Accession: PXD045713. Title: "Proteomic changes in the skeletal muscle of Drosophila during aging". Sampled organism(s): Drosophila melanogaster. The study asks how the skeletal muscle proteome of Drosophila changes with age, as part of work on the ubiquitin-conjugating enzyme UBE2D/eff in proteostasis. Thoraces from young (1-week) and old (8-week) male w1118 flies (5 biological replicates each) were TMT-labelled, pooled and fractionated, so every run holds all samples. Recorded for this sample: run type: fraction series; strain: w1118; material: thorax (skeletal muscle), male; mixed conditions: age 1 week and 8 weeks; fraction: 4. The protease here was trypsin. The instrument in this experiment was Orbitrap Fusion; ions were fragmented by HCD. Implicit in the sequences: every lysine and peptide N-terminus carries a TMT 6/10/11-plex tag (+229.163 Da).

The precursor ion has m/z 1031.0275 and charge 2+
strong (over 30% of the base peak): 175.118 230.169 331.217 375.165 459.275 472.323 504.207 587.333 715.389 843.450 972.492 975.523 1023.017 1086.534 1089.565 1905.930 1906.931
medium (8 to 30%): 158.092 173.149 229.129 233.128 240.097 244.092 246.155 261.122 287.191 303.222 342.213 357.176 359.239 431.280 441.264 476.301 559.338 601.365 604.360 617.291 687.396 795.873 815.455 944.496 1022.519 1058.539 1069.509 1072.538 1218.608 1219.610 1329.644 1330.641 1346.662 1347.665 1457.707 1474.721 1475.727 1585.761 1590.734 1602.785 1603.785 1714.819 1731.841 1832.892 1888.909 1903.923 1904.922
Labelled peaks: [(175.118, "y1"), (246.155, "y2"), (359.239, "y3"), (472.323, "y4"), (601.365, "y5"), (975.523, "y8"), (1089.565, "y9"), (1218.608, "y10"), (1474.721, "y12"), (1602.785, "y13"), (331.217, "b1"), (459.275, "b2"), (587.333, "b3"), (715.389, "b4"), (843.450, "b5"), (972.492, "b6"), (1086.534, "b7"), (1346.662, "b9"), (158.092, "y1-NH3"), (229.129, "y2-NH3"), (342.213, "y3-NH3"), (1072.538, "y9-NH3"), (1457.707, "y12-NH3"), (1585.761, "y13-NH3"), (441.264, "b2-H2O"), (1069.509, "b7-NH3"), (303.222, "a1"), (431.280, "a2"), (559.338, "a3"), (687.396, "a4"), (815.455, "a5"), (944.496, "a6"), (1058.539, "a7"), (1022.519, "prec-NH3++"), (233.128, "int PY-CO"), (244.092, "int EN"), (261.122, "int PY"), (357.176, "int NEI"), (375.165, "int NPY"), (504.207, "int ENPY"), (617.291, "int PYNEI"), (230.169, "tag ion"), (1023.017, "prec-NH3++ 13C"), (1219.610, "y10 13C"), (1347.665, "b9 13C"), (1475.727, "y12 13C"), (1603.785, "y13 13C")]
Likeliest peptide: TQQQQENPYNEIIAR
Probability correct: 0.99
Not ruled out: none close
Mods: only the fixed ones; Elemental formula: C85[13C]4H142N25[15N]O30; Theoretical neutral mass: 2060.0490 Da; Precursor mass error: -4.1 ppm; Share of listed intensity explained: 82%; Bond coverage: 13 of 14; From protein: Large ribosomal subunit protein uL10m (mRpL10, Q9VPL3); Protein positions: 68-82; Measured neutral mass: 2060.040 Da; Order not fixed by the main ion series: P8-Y9